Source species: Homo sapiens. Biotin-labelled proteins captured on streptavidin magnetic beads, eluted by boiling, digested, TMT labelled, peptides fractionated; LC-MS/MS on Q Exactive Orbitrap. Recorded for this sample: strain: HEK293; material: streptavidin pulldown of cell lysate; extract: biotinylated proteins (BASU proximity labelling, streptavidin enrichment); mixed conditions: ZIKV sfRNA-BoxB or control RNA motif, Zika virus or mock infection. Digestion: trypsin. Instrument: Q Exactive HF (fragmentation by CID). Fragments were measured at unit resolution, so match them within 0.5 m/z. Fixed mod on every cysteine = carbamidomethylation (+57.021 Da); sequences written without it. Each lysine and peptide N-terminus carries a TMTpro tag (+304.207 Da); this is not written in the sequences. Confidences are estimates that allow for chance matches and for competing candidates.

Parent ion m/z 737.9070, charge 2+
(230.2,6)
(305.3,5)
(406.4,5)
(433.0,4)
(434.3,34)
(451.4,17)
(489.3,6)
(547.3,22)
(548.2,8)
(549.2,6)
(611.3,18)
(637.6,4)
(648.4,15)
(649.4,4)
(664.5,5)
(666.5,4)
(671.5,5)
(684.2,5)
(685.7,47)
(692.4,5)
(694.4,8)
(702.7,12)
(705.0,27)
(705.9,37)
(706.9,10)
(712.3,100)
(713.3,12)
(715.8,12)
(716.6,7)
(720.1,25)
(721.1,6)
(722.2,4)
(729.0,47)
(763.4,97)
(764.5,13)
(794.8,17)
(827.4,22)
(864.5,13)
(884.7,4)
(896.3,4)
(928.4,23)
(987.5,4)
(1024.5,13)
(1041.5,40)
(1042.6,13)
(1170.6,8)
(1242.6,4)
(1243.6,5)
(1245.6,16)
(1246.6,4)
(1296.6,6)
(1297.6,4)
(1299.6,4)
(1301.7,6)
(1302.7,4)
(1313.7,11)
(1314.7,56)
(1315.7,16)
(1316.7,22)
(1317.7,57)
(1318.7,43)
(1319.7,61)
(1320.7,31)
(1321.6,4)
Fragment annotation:
y1: 451.4
y2: 611.3
y3: 712.3
y4: 827.4
y5: 928.4
y6: 1041.5
b1: 434.3
b2: 547.3
b3: 648.4
b4: 763.4
b5: 864.5
b6: 1024.5
y3-H2O: 694.4
a1: 406.4
precursor-H2O^2+: 729.0
b2 iso1: 548.2
b3 iso1: 649.4
y3 iso1: 713.3
b4 iso1: 764.5
y6 iso1: 1042.6
Suggested sequence: ELTDTCK
Assignment confidence: 0.99
Formula: C50[13C]14H109N11[15N]4O21S; Bonds covered: 6 of 6; Species: Homo sapiens; Residues the ladder does not order: none